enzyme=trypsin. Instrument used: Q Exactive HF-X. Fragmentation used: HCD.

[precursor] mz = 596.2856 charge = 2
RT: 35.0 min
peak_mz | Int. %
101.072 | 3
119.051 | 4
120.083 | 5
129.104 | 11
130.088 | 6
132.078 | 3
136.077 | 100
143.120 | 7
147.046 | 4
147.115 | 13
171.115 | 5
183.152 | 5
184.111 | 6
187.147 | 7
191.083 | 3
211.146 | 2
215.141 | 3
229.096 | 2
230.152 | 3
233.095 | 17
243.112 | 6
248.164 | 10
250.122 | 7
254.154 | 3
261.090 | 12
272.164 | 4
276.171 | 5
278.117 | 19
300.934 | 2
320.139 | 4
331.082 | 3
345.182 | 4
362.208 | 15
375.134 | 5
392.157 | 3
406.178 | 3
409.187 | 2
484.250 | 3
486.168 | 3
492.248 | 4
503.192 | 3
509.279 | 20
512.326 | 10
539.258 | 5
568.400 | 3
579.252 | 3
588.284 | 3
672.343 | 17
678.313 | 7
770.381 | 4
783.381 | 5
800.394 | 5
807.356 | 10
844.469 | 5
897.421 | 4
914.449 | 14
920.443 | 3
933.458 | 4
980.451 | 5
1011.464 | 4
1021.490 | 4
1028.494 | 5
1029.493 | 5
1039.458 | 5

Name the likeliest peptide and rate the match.
YNNQYFNTK
Reliability: 99%
Not ruled out: n/a

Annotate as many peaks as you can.
101.07 -> imm Q; 120.08 -> imm F; 129.10 -> y1-H2O; 130.09 -> y1-NH3; 136.08 -> imm Y; 147.12 -> y1; 229.10 -> int. NN; 230.15 -> y2-H2O; 243.11 -> int. NQ; 248.16 -> y2; 250.12 -> a2; 261.09 -> b2-NH3; 278.12 -> b2; 345.18 -> y3-NH3; 362.21 -> y3; 375.13 -> b3-NH3; 406.18 -> int. NQY; 492.25 -> y4-NH3; 503.19 -> b4-NH3; 509.28 -> y4; 672.34 -> y5; 783.38 -> y6-NH3; 897.42 -> y7-NH3; 914.45 -> y7; 1011.46 -> y8-NH3; 1028.49 -> y8; 1029.49 -> y8 M+1

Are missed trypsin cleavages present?
Zero.

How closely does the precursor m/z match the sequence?
Calculated m/z 596.2751 implies an error of +17.6 ppm.

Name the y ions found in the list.
y1, y2, y3, y4, y5, y7 and y8.